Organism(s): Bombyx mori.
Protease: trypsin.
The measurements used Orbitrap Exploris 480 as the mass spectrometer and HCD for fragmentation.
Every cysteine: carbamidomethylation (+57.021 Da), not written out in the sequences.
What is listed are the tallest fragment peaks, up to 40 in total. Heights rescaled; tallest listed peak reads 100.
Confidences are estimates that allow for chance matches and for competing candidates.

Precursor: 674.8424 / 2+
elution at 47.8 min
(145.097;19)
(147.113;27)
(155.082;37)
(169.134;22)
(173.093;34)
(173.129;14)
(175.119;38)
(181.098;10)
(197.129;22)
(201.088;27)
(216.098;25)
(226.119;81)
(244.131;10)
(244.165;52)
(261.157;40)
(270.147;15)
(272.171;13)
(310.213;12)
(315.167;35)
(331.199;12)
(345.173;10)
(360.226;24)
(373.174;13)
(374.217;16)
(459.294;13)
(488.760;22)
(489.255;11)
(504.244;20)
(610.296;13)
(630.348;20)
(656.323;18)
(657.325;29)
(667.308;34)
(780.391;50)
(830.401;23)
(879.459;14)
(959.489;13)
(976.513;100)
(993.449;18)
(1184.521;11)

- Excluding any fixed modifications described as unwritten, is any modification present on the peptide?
  No.

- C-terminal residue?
  The residue is lysine (K).

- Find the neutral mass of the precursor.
  It comes to 1347.670 Da, via (m/z − 1.00728) × 2.

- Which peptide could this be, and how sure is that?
  ATAEPVLYNNEK (secure, 99%)

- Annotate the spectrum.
  147.113 y1 | 504.244 y4 | 667.308 y5 | 780.391 y6 | 879.459 y7 | 976.513 y8 | 488.760 y8++ | 173.093 b2 | 244.131 b3 | 373.174 b4 | 959.489 b9 | 155.082 b2-H2O | 226.119 b3-H2O | 145.097 a2 | 169.134 int(PV-CO) | 197.129 int(PV) | 201.088 int(AE) | 310.213 int(PVL)